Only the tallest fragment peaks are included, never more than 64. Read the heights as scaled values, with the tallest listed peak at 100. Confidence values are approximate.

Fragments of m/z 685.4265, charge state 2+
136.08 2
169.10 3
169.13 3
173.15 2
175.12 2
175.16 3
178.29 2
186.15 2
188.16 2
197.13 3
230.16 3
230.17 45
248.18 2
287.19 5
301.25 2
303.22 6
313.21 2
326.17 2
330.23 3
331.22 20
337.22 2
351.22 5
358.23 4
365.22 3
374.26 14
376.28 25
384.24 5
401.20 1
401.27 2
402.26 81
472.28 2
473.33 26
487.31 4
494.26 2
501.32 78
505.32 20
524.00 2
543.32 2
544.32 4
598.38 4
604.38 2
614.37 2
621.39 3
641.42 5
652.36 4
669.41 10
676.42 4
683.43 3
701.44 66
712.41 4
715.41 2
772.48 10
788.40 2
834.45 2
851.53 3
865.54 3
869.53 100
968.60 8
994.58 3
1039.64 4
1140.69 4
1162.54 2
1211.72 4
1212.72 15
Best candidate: (tmt)-SLAPAEVPK(tmt)
Estimated confidence: good
Other candidates: nothing close
PTMs: a TMT 6/10/11-plex tag on the N-terminus and a TMT 6/10/11-plex tag on K9
Elemental formula: C57[13C]8H110N12[15N]2O17
Error: +0.1 ppm
Matched intensity: 60%
Bonds covered: 5 of 8
Precursor neutral mass: 1368.838 Da
Fragment annotation: 169.10 = int AP, 169.13 = int VP-CO, 197.13 = int VP, 230.17 = tag ion, 326.17 = int EVP, 351.22 = y4++, 376.28 = y1, 473.33 = y2, 494.26 = int PAEVP, 501.32 = b3, 598.38 = b4, 641.42 = a5, 669.41 = b5, 676.42 = p-H2O++, 683.43 = y4-H2O, 701.44 = y4, 772.48 = y5, 851.53 = y6-H2O, 869.53 = y6, 994.58 = b8

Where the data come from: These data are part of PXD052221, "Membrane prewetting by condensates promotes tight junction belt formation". The sample was obtained from Canis lupus familiaris. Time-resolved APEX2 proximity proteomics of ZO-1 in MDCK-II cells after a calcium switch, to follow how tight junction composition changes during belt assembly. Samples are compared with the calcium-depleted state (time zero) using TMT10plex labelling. Sample details: strain: MDCK-II. The peptides result from digestion with trypsin. Mass spectrometer used: Orbitrap Fusion Lumos.